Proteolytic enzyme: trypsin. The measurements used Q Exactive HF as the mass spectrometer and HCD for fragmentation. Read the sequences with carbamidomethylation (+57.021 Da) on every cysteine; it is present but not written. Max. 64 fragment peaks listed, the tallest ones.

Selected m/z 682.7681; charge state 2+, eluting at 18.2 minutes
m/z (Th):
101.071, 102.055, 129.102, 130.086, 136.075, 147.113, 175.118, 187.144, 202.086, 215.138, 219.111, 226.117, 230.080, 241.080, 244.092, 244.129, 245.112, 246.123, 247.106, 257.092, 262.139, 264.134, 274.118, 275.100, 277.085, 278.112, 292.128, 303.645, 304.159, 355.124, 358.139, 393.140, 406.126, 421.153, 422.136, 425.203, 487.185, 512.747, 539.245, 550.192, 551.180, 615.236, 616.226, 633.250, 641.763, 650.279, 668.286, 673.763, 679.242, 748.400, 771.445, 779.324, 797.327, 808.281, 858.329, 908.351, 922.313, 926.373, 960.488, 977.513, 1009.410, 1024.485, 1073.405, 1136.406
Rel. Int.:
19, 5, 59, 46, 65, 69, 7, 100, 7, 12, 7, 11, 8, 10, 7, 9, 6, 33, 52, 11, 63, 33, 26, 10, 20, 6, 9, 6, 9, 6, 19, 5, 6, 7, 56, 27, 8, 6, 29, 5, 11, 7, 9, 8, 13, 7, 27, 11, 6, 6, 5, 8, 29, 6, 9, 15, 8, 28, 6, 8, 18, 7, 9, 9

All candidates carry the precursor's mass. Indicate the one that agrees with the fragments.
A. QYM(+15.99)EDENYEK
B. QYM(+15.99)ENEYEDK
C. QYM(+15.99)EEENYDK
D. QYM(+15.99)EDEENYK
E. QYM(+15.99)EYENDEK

Choose C, QYM(+15.99)EEENYDK. Count of matched b and y ions: 5 for A, 6 for B, 9 for C, 5 for D and 5 for E.

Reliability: 99%
Fragment assignments:
a1	101.071
imm(E)	102.055
y1-H2O	129.102
y1-NH3	130.086
imm(Y)	136.075
y1	147.113
int EN	244.092
y2-H2O	244.129
y2-NH3	245.112
y2	262.139
a2	264.134
b2-H2O	274.118
b2-NH3	275.100
int M(+15.99)E	277.085
int NY	278.112
b2	292.128
int NYD	393.140
int M(+15.99)EE	406.126
b3-H2O	421.153
b3-NH3	422.136
y3	425.203
y4	539.245
b4-H2O	550.192
b4-NH3	551.180
b5-CH4SO	633.250
y5-H2O	650.279
y5	668.286
prec-H2O²⁺	673.763
b5-H2O	679.242
y6-H2O	779.324
y6	797.327
b6-H2O	808.281
y7	926.373
y8-CH4SO	1009.410
y8	1073.405